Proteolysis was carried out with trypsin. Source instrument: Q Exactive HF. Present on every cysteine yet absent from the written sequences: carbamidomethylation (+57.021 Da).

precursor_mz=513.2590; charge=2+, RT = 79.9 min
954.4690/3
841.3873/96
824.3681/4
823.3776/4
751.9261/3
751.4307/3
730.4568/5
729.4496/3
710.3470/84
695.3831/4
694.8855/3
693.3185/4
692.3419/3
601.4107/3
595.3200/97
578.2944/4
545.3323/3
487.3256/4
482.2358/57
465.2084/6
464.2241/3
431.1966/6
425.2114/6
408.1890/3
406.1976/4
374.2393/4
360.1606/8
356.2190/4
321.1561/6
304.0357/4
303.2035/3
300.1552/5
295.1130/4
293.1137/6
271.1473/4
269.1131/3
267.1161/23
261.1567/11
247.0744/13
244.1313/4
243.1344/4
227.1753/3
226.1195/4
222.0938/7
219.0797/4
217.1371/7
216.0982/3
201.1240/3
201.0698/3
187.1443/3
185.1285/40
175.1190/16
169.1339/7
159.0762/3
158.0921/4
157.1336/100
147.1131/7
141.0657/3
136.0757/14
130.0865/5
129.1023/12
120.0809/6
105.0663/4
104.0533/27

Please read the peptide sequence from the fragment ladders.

From precursor m/z 513.2590 and charge 2+, the neutral mass comes to 1024.503 Da.

y ladder (C-terminus first), start = water + proton (19.018):
y1 175.1190: +156.1012 = R
y3 425.2114: +250.0924 = a gap that could be S + Y
y4 482.2358: +57.0244 = G
y5 595.3200: +113.0842 = L/I
y6 710.3470: +115.0270 = D
y7 841.3873: +131.0403 = M
y8 954.4690: +113.0817 = L/I
What is left from the last y ion to MH+: 71.04 = A

b ions read from the N-terminal end; the starting point is a proton (1.007):
b2 185.1285: +184.1212 = a gap that could be A + L/I
b4 431.1966: +246.0681 = a gap that could be D + M

What the steps support is ALMDLG[250.0924]R; they leave the rest open. Any L could be I.

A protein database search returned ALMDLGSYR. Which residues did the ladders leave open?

250.0924: SY, 250.095 by calculation
Total: 1024.501 Da calculated, 1024.503 Da from the precursor.

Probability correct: 0.99
Identified fragments: 104.05 [imm. M], 136.08 [imm. Y], 157.13 [a2], 158.09 [y1-NH3], 175.12 [y1], 185.13 [b2], 219.08 [int MD-CO], 247.07 [int MD], 321.16 [y2-NH3], 360.16 [int LMD], 408.19 [y3-NH3], 425.21 [y3], 431.20 [b4], 464.22 [y4-H2O], 465.21 [y4-NH3], 482.24 [y4], 578.29 [y5-NH3], 595.32 [y5], 692.34 [y6-H2O], 693.32 [y6-NH3], 710.35 [y6], 823.38 [y7-H2O], 824.37 [y7-NH3], 841.39 [y7], 954.47 [y8]